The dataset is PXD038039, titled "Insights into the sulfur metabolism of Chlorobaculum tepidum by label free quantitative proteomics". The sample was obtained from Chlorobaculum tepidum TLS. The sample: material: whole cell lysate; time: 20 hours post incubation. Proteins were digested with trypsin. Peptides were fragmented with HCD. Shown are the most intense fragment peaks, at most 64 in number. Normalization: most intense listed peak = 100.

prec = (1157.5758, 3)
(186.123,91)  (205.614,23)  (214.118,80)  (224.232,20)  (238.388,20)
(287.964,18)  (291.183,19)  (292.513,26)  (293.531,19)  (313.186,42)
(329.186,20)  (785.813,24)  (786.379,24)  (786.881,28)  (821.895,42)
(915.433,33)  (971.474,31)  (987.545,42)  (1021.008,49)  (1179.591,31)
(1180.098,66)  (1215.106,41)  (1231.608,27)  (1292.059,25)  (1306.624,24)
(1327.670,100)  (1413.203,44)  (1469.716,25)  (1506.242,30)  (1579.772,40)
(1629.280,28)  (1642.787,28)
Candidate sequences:
  NVVFGEGNPQAGLFVIGEAPGADEDAQGRPFVGR	probable, 90%
Modifications: none; Formula: C153H232N44O49; Theoretical neutral mass: 3469.7015 Da; Precursor error: +1.2 ppm; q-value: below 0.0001; From protein: Type-4 uracil-DNA glycosylase (CT0206, Q8KFW4); Order not shown by the fragments: N1-V2, G5-E6, G7-N8, P9-Q10, G12-F14, I16-E18, P20-D23, E24-D25, A26-R34
Fragment assignments:
1327.670  y26++
186.123  a2+
214.118  b2+
1180.098  y23++ isotope
1021.008  y20++
1413.203  y28++
313.186  b3+
987.545  y9+
821.895  y16++
1215.106  y24++
1579.772  y31++
1179.591  y23++
971.474  y19++
1506.242  y30++
1629.280  y32++
786.881  y15++ isotope
1642.787  y16+
1231.608  y11+
786.379  y15++